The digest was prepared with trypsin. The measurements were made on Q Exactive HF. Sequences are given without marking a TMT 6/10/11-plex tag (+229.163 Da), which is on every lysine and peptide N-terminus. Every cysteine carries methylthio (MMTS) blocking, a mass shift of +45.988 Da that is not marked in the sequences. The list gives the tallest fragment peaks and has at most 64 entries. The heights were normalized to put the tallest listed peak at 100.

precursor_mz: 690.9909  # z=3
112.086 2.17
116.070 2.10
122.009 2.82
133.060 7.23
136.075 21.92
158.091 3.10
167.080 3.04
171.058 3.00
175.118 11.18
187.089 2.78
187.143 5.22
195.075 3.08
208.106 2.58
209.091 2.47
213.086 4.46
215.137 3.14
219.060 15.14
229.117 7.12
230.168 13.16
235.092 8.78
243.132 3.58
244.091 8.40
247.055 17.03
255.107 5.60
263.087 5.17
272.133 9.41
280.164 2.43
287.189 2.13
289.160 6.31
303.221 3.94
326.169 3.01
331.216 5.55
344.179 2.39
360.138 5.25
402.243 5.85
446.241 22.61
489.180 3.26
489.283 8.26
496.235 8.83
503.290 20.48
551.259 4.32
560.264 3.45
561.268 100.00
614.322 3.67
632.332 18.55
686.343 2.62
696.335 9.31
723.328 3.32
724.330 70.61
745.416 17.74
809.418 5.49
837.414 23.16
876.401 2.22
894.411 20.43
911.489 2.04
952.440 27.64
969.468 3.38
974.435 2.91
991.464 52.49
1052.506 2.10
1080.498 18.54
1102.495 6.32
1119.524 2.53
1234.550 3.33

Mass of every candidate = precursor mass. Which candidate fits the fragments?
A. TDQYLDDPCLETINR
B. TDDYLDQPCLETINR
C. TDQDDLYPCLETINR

Choose B, TDDYLDQPCLETINR. Matching b and y ions: 12 for A, 19 for B and 12 for C.

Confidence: confident
Fragment assignments: 112.086 = imm. R-NH3 | 136.075 = imm. Y | 158.091 = y1-NH3 | 175.118 = y1 | 187.143 = internal-TI-CO | 215.137 = internal-TI | 219.060 = internal-PC-CO | 229.117 = internal-LD | 230.168 = tag ion | 235.092 = internal-CL-CO | 243.132 = internal-LE | 244.091 = internal-DQ | 247.055 = internal-PC | 263.087 = internal-CL | 272.133 = y2-NH3 | 289.160 = y2 | 303.221 = a1 | 326.169 = internal-LET-H2O | 331.216 = b1 | 344.179 = internal-LET | 360.138 = internal-PCL | 402.243 = y3 | 446.241 = b2 | 489.180 = internal-PCLE | 496.235 = y8 2+ | 503.290 = y4 | 551.259 = y9-H2O 2+ | 560.264 = y9 2+ | 561.268 = b3 | 614.322 = y5-H2O | 632.332 = y5 | 696.335 = a4 | 724.330 = b4 | 745.416 = y6 | 809.418 = a5 | 837.414 = b5 | 876.401 = y7-H2O | 894.411 = y7 | 952.440 = b6 | 974.435 = y8-NH3 | 991.464 = y8 | 1052.506 = a7 | 1080.498 = b7 | 1102.495 = y9-NH3 | 1119.524 = y9 | 1234.550 = y10